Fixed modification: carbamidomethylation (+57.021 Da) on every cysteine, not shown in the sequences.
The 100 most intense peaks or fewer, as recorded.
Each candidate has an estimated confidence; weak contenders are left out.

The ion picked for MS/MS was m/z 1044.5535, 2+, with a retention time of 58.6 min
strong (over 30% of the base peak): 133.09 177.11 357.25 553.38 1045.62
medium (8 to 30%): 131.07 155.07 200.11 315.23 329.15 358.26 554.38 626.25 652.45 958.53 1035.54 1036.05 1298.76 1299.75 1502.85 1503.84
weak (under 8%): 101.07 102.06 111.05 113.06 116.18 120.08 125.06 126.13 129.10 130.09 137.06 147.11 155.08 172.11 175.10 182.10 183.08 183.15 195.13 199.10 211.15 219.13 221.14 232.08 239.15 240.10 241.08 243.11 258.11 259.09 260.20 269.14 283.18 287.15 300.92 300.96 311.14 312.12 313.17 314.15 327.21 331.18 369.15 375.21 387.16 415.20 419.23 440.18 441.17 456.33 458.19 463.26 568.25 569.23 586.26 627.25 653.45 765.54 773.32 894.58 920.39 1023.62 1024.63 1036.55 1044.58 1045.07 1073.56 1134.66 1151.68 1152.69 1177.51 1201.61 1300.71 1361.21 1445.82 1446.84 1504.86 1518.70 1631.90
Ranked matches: {"QAEEQGFFQEEIVPVPLK": "99%"}
PTMs: none; Precursor mass error: +16.7 ppm; Cleavages seen: 16 of 17; Protein: acetyl-CoA C-acetyltransferase (CKN69_05815, A0A7Z8G5I1); Protein positions: 188-205; Organism: Carnobacterium divergens; Stretches of unproven order: Q1-A2
Annotation: a1 (101.07), immonium E (102.06), immonium F (120.08), y1-H2O (129.10), y1-NH3 (130.09), y1 (147.11), a2 (172.11), b2-H2O (182.10), b2-NH3 (183.08), PL-CO internal (183.15), b2 (200.11), PL internal (211.15), EQ-H2O internal (240.10), EE-H2O internal (241.08), EQ internal (258.11), EE internal (259.09), y2 (260.20), b3-H2O (311.14), b3-NH3 (312.12), b3 (329.15), y3 (357.25), y3 isotope (358.26), EEQ-H2O internal (369.15), EEQ internal (387.16), b4-H2O (440.18), b4-NH3 (441.17), y4 (456.33), b4 (458.19), y5 (553.38), y5 isotope (554.38), b5-H2O (568.25), b5-NH3 (569.23), b5 (586.26), b6-NH3 (626.25), b6-NH3 isotope (627.25), y6 (652.45), y6 isotope (653.45), y7 (765.54), b7-NH3 (773.32), y8 (894.58), b8-NH3 (920.39), y9 (1023.62), y9 isotope (1024.63), precursor-H2O 2+ (1035.54), precursor-NH3 2+ (1036.05), precursor-NH3 2+ isotope (1036.55), y10-NH3 (1134.66), y10 (1151.68), y10 isotope (1152.69), b10-NH3 (1177.51), y11 (1298.76), y11 isotope (1299.75), y12 (1445.82), y13 (1502.85), b13-NH3 (1518.70)

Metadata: Experimental condition: material: bacterial cells; medium: meat simulation medium; time: exponential growth phase. Proteins were cut into peptides with trypsin. Tandem mass spectra were obtained on Q Exactive HF-X by means of HCD fragmentation.